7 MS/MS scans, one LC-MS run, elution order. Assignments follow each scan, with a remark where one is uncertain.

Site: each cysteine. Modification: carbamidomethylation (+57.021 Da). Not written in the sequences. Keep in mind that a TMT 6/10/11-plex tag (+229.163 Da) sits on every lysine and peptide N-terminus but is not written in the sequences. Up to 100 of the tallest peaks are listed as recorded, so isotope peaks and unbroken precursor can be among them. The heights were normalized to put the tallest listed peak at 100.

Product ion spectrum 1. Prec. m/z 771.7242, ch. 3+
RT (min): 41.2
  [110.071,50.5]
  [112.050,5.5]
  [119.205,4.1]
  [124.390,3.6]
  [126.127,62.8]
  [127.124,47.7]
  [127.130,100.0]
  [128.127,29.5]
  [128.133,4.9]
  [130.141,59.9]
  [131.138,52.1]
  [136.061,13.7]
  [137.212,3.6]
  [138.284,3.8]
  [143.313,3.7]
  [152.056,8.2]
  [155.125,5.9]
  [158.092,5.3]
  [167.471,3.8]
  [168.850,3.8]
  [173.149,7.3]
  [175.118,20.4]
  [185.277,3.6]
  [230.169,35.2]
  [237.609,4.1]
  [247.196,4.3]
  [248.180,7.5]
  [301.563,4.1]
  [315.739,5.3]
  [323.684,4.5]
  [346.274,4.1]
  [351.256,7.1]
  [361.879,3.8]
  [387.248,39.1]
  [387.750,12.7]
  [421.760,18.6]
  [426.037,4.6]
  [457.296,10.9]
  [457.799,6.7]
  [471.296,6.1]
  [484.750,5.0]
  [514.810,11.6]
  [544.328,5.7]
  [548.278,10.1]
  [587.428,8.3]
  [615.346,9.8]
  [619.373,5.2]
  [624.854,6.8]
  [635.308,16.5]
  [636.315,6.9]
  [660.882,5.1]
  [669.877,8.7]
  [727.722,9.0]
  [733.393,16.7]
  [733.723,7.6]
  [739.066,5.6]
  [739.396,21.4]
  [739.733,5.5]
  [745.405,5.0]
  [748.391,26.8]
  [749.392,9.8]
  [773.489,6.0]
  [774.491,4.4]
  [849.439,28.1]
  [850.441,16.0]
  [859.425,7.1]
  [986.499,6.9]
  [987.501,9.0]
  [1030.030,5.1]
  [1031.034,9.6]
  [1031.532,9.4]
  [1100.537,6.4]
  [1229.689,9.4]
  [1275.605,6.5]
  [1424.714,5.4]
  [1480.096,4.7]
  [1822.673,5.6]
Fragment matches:
ion	m/z
y1	175.118
y5	548.278
y6	635.308
y7	748.391
y8	849.439
y9	986.499
y10	1100.537
b1	587.428
b3	773.489
b3^2	387.248
y1-NH3	158.092
y9-H2O^2	484.750
b4-H3PO4^2	421.760
b5-H3PO4^2	471.296
b6-H3PO4^2	514.810
b8-H3PO4	1229.689
b8-H3PO4^2	615.346
precursor-H3PO4^3	739.066
immonium H	110.071
whole tag	230.169
reporter ion	126.127
reporter ion	127.124
reporter ion	127.130
reporter ion	128.127
reporter ion	128.133
reporter ion	130.141
reporter ion	131.138
b3^2+i	387.750
y6+i	636.315
y7+i	749.392
b3+i	774.491
y8+i	850.441
Ranking:
  KADS[Phospho]VSSNHTLSSNATR (98%)
Explained intensity: 71%; Bond coverage: 9 of 16; From protein: Neurotensin receptor type 1 (NTSR1, P30989); Stretches of unproven order: A2-D3, S4-S7, S13-T16

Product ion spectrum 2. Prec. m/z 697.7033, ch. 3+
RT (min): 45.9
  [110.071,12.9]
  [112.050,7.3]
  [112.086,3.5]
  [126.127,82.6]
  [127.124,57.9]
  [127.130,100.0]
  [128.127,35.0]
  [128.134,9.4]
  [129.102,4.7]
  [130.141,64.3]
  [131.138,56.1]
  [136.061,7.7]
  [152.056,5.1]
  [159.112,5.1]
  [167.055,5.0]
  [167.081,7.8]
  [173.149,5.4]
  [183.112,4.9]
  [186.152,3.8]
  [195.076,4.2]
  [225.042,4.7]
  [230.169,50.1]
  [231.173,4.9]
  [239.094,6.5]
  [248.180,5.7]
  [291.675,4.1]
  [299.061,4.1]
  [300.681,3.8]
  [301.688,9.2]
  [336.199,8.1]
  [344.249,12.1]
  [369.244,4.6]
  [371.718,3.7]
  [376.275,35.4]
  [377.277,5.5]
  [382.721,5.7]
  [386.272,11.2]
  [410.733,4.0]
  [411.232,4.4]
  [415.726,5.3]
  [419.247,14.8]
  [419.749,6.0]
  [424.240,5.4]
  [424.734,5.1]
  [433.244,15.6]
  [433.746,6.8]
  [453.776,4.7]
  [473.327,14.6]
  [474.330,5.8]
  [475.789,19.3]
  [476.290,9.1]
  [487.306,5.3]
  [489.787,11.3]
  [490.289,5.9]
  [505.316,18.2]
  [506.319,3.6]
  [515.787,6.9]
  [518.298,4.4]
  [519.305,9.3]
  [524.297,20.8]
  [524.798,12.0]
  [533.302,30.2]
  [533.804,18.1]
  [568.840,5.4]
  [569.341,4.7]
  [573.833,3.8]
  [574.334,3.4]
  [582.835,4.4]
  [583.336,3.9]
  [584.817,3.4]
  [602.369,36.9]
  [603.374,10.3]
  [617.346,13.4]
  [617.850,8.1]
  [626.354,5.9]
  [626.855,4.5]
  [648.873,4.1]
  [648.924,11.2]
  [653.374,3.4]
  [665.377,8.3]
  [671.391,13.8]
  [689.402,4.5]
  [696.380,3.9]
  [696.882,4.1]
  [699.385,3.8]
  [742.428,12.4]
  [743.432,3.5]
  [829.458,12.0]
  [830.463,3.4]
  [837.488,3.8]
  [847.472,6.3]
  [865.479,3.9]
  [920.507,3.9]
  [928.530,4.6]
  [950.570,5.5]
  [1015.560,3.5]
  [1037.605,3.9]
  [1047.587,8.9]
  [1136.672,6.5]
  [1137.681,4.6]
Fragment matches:
ion	m/z
y1	376.275
y2	505.316
y3	602.369
y3^2	301.688
b1	386.272
b5^2	382.721
b6	865.479
b6^2	433.244
b7^2	489.787
b8^2	533.302
b9^2	582.835
b10^2	626.354
y2-H2O	487.306
y4-H3PO4	671.391
y4-H3PO4^2	336.199
y5-H3PO4	742.428
y5-H3PO4^2	371.718
y6-H3PO4	829.458
y7-H3PO4	928.530
y8-H3PO4	1015.560
b6-H2O	847.472
b6-H2O^2	424.240
b6-NH3^2	424.734
b8-H2O	1047.587
b8-H2O^2	524.297
b9-H2O^2	573.833
b10-H2O^2	617.346
a6	837.488
immonium H	110.071
immonium R-NH3	112.086
whole tag	230.169
reporter ion	126.127
reporter ion	127.124
reporter ion	127.130
reporter ion	128.127
reporter ion	128.134
reporter ion	130.141
reporter ion	131.138
whole tag+i	231.173
y1+i	377.277
b6^2+i	433.746
b7^2+i	490.289
y2+i	506.319
b8-H2O^2+i	524.798
b8^2+i	533.804
b9-H2O^2+i	574.334
b9^2+i	583.336
y3+i	603.374
b10-H2O^2+i	617.850
b10^2+i	626.855
y5-H3PO4+i	743.432
y6-H3PO4+i	830.463
Ranking:
  RPHGSTLSVSAS[Phospho]PEK (80%)
  RPHGSTLSVS[Phospho]ASPEK (20%)
Too few site-determining ions to place the modification firmly.
From protein: USP6 N-terminal-like protein (USP6NL, Q92738)

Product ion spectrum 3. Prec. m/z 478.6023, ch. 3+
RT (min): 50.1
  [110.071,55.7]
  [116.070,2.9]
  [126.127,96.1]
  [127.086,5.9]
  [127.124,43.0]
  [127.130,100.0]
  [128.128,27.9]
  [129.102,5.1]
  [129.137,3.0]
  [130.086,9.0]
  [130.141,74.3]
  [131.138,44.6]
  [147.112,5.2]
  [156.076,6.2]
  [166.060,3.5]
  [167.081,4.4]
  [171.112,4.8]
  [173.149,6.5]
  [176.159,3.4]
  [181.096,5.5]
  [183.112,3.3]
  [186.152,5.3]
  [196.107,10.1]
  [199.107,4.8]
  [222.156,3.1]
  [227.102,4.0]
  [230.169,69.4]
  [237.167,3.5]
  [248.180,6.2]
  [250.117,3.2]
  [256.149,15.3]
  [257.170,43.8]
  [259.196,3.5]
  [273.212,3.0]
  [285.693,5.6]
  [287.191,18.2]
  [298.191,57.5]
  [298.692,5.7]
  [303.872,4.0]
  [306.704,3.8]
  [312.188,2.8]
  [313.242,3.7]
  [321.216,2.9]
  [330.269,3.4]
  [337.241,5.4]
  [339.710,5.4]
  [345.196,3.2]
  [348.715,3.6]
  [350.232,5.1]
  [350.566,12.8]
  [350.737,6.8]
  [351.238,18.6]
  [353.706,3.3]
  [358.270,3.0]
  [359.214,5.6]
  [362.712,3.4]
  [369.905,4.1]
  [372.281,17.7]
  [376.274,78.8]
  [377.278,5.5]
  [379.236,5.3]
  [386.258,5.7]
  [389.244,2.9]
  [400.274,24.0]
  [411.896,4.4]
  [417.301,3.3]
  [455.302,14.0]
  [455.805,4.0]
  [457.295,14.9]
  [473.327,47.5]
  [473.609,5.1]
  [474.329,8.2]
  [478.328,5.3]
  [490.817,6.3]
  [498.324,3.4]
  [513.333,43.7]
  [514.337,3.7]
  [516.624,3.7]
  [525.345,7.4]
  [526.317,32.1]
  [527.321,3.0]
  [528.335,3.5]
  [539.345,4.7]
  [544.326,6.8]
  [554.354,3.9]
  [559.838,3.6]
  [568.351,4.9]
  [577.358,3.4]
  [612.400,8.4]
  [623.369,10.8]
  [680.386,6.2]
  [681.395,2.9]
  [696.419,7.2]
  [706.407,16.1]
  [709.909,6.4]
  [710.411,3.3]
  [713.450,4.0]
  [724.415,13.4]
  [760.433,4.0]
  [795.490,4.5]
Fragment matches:
ion	m/z
y1	376.274
y2	513.333
y2^2	257.170
y3	612.400
y3^2	306.704
y4	713.450
b1	287.191
b2	400.274
b3	457.295
y3-NH3^2	298.191
y4-NH3	696.419
y4-NH3^2	348.715
b4-H3PO4	526.317
b5-H3PO4	623.369
b6-H3PO4	724.415
a1	259.196
a2	372.281
LG internal	171.112
PT-H2O internal	181.096
PT internal	199.107
immonium H	110.071
whole tag	230.169
reporter ion	126.127
reporter ion	127.124
reporter ion	127.130
reporter ion	128.128
reporter ion	129.137
reporter ion	130.141
reporter ion	131.138
y3-NH3^2+i	298.692
y1+i	377.278
y2+i	514.337
b4-H3PO4+i	527.321
Ranking:
  GLGS[Phospho]PTVHK (99%)
Explained intensity: 70%; Bond coverage: 7 of 8; From protein: Fibroblast growth factor receptor 3 (FGFR3, P22607); Stretches of unproven order: S4-P5

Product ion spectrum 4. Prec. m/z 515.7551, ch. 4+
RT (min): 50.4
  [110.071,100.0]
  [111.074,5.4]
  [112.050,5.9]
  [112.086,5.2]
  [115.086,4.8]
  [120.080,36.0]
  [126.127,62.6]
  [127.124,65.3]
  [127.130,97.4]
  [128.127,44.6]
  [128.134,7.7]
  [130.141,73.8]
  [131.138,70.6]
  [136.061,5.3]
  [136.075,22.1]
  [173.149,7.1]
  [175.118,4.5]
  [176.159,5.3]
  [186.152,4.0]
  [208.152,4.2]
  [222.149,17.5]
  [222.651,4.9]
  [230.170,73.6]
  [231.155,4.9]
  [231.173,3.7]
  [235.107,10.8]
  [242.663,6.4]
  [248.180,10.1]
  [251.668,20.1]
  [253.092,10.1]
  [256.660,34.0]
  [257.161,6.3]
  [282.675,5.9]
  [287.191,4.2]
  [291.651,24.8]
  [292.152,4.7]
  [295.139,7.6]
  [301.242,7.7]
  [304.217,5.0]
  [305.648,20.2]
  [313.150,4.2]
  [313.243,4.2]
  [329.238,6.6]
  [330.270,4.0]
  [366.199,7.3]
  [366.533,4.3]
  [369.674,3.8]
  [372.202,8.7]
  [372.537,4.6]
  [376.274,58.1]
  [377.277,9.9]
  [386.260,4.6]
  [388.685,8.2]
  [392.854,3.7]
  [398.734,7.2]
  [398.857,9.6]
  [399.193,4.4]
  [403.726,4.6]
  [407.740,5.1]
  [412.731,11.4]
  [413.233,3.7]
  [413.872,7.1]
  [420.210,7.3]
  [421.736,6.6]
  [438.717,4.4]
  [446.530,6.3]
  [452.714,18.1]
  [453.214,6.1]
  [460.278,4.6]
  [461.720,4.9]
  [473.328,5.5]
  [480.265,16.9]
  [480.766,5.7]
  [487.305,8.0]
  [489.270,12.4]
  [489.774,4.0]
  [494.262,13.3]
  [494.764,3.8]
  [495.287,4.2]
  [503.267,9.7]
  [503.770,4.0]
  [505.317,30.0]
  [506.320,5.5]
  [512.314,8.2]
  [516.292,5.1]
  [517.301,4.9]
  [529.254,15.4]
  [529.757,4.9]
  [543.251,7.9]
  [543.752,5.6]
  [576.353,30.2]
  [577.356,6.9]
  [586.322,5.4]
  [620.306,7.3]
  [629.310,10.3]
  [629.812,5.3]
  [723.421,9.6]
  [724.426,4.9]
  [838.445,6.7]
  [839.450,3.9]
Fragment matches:
ion	m/z
y1	376.274
y2	505.317
y3	576.353
y4	723.421
y5	838.445
b1	287.191
b2^2	222.149
b3^2	305.648
b6^2	461.720
b7^2	543.251
b9^3	446.530
y2-H2O	487.305
b3-H3PO4	512.314
b3-H3PO4^2	256.660
b5-H2O^2	388.685
b6-H3PO4^2	412.731
b6-H2O^2	452.714
b7-H3PO4^2	494.262
b9-H3PO4^2	620.306
HD internal	253.092
PSQ-H2O internal	295.139
PSQ internal	313.150
immonium H	110.071
immonium R-NH3	112.086
immonium F	120.080
immonium Y	136.075
whole tag	230.170
reporter ion	126.127
reporter ion	127.124
reporter ion	127.130
reporter ion	128.127
reporter ion	128.134
reporter ion	130.141
reporter ion	131.138
immonium H+i	111.074
b2^2+i	222.651
whole tag+i	231.173
b3-H3PO4^2+i	257.161
y1+i	377.277
b6-H3PO4^2+i	413.233
b6-H2O^2+i	453.214
b7-H3PO4^2+i	494.764
y2+i	506.320
b7^2+i	543.752
y3+i	577.356
y4+i	724.426
y5+i	839.450
Ranking:
  GRS[Phospho]PSQYHDFAEK (98%)
Explained intensity: 74%; Bond coverage: 10 of 12; From protein: Transcription factor 20 (TCF20, Q9UGU0); Stretches of unproven order: P4-Q6

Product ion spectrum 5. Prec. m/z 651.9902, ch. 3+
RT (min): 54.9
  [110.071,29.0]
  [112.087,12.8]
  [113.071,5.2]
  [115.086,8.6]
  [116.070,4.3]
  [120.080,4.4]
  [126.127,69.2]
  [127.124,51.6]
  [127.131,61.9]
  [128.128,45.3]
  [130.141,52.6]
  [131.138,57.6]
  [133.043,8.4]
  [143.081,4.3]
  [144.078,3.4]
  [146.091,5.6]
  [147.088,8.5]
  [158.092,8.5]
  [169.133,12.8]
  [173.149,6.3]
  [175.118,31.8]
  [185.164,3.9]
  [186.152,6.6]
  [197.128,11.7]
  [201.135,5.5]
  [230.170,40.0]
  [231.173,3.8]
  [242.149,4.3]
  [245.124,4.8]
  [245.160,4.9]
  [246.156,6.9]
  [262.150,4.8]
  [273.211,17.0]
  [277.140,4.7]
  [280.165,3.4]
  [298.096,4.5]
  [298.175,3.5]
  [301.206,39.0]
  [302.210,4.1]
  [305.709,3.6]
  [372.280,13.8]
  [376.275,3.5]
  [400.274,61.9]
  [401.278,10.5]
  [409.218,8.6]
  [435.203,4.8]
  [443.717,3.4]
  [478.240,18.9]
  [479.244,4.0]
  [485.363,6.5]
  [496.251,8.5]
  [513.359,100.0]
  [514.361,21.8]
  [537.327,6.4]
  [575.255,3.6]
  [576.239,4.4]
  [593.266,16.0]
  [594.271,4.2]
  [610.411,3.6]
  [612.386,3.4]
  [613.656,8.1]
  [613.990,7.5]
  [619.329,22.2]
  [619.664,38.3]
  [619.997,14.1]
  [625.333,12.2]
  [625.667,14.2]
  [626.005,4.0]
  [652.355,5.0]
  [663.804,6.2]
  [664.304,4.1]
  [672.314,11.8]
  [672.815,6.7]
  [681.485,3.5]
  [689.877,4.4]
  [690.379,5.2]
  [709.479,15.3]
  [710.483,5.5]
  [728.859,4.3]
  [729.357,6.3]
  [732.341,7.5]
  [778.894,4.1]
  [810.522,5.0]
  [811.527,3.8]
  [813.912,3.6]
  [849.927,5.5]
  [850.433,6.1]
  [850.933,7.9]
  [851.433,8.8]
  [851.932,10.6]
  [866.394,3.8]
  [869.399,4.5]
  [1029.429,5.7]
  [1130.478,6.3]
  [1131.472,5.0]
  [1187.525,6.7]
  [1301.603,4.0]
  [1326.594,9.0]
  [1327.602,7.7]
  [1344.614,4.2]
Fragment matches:
ion	m/z
y1	175.118
y2	262.150
y3	409.218
b1	301.206
b2	400.274
b3	513.359
b4	610.411
b5	709.479
b6	810.522
b10^2	689.877
y1-NH3	158.092
y2-NH3	245.124
y4-H3PO4	478.240
y5-H3PO4	593.266
y7-H3PO4^2	443.717
y11-H3PO4^2	672.314
y12-H3PO4^2	728.859
a1	273.211
a2	372.280
a3	485.363
a5	681.485
precursor-H3PO4^3	619.329
PV-CO internal	169.133
PV internal	197.128
PVT-H2O internal	280.165
CH internal	298.096
PVT internal	298.175
immonium H	110.071
immonium R-NH3	112.087
immonium F	120.080
immonium C(cam)	133.043
whole tag	230.170
reporter ion	126.127
reporter ion	127.124
reporter ion	127.131
reporter ion	128.128
reporter ion	130.141
reporter ion	131.138
whole tag+i	231.173
b1+i	302.210
b2+i	401.278
y4-H3PO4+i	479.244
b3+i	514.361
y5-H3PO4+i	594.271
precursor-H3PO4^3+i	619.664
precursor-H3PO4^3+2i	619.997
y11-H3PO4^2+i	672.815
b10^2+i	690.379
b5+i	710.483
y12-H3PO4^2+i	729.357
b6+i	811.527
Ranking:
  AVLPVTCHRDS[Phospho]FSR (99%)
Explained intensity: 77%; Bond coverage: 10 of 13; From protein: Dedicator of cytokinesis protein 7 (DOCK7, Q96N67); Stretches of unproven order: C7-D10

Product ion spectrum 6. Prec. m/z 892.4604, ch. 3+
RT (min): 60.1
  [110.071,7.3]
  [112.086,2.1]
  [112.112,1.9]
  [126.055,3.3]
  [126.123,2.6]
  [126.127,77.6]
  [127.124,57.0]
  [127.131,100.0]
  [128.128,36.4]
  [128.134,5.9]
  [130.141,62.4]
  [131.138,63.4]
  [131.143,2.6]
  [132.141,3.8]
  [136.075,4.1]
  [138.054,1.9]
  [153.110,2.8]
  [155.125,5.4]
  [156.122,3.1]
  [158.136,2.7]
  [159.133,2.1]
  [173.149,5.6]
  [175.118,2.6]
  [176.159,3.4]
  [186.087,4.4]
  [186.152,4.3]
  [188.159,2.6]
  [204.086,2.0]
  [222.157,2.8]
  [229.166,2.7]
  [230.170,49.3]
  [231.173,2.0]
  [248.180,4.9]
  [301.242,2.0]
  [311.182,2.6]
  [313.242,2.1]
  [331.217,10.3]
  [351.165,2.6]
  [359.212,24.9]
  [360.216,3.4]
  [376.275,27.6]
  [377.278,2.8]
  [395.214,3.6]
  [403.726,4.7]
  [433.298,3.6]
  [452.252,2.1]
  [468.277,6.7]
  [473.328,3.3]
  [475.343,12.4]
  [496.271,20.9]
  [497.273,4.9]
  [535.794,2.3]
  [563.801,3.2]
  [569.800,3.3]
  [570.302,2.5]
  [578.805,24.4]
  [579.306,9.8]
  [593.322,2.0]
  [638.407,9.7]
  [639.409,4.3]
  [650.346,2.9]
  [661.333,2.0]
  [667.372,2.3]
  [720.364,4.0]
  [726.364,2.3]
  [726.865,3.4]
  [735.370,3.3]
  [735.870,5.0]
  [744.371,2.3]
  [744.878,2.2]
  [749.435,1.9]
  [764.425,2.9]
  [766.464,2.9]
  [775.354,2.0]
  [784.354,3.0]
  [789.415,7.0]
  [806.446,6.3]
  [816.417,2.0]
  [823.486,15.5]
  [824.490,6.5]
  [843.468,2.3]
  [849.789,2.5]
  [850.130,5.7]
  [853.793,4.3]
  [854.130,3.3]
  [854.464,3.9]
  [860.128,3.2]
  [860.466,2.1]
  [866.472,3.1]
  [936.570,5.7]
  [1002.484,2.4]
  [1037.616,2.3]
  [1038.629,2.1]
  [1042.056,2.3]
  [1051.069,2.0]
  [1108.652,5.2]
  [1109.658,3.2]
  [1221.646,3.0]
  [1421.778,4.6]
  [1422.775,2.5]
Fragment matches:
ion	m/z
y1	376.275
y2	475.343
y3	638.407
y4	766.464
y5	823.486
y6	936.570
y7	1037.616
y8	1108.652
y11	1421.778
b1	359.212
b2	496.271
b3	593.322
b4	650.346
b5	806.446
b5^2	403.726
b6^2	452.252
b12^2	784.354
y4-NH3	749.435
b5-NH3	789.415
b5-NH3^2	395.214
b9-H3PO4^2	578.805
b12-H3PO4^2	735.370
b12-H2O^2	775.354
a1	331.217
a2	468.277
GQ internal	186.087
PGR internal	311.182
immonium H	110.071
immonium R-NH3	112.086
immonium Y	136.075
whole tag	230.170
reporter ion	126.123
reporter ion	126.127
reporter ion	127.124
reporter ion	127.131
reporter ion	128.128
reporter ion	128.134
reporter ion	130.141
reporter ion	131.138
reporter ion	131.143
reporter ion+i	132.141
whole tag+i	231.173
b1+i	360.216
y1+i	377.278
b2+i	497.273
b9-H3PO4^2+i	579.306
y3+i	639.409
b12-H3PO4^2+i	735.870
y5+i	824.490
y8+i	1109.658
y11+i	1422.775
Ranking:
  EHPGRPPSS[Phospho]PTDATIGQYVK (60%)
  EHPGRPPS[Phospho]SPTDATIGQYVK (35%)
Too few site-determining ions to place the modification firmly.
From protein: KN motif and ankyrin repeat domain-containing protein 4 (KANK4, Q5T7N3)

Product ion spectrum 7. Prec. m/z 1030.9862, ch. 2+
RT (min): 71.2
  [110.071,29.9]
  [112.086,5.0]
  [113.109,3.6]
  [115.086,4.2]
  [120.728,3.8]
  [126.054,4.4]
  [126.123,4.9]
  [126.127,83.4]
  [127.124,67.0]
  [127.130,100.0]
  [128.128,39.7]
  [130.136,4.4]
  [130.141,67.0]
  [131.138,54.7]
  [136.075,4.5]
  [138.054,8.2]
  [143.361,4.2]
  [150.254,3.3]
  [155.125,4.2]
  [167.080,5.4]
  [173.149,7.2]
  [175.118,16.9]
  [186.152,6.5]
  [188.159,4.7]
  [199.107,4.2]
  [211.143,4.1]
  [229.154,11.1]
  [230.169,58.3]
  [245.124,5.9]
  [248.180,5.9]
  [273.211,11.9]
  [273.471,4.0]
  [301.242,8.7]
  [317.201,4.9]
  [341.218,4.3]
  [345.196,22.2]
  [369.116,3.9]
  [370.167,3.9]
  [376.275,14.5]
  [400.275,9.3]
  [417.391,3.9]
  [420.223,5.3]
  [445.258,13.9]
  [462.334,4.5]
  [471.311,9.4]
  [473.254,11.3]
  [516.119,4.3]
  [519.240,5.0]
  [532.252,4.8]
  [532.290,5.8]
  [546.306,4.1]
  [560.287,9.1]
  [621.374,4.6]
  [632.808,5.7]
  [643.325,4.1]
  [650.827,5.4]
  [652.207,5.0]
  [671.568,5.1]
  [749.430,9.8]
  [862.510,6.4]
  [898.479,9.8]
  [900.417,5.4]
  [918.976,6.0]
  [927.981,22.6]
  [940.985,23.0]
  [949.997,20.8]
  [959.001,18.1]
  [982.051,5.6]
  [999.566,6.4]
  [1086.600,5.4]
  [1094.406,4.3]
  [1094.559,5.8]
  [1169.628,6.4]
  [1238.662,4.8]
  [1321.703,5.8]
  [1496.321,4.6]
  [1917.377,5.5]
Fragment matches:
ion	m/z
y1	175.118
y6	749.430
y7	862.510
y8	999.566
y9	1086.600
b1	345.196
b2	473.254
b3	560.287
b13^2	900.417
y2-NH3	245.124
b4-H3PO4	643.325
a1	317.201
a2	445.258
a3	532.290
INL internal	341.218
immonium H	110.071
immonium R-NH3	112.086
whole tag	230.169
reporter ion	126.123
reporter ion	126.127
reporter ion	127.124
reporter ion	127.130
reporter ion	128.128
reporter ion	130.136
reporter ion	130.141
reporter ion	131.138
Ranking:
  DQST[Phospho]SM[Oxidation]SHINLLFSR (60%)
  DQSTS[Phospho]M[Oxidation]SHINLLFSR (40%)
Too few site-determining ions to place the modification firmly.
From protein: Protein FAM171A1 (FAM171A1, Q5VUB5)

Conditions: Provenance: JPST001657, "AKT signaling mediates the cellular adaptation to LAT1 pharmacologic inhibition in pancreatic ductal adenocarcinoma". The sample derives from Homo sapiens. Protease: trypsin. The mass spectrometer used for acquisition was Q Exactive.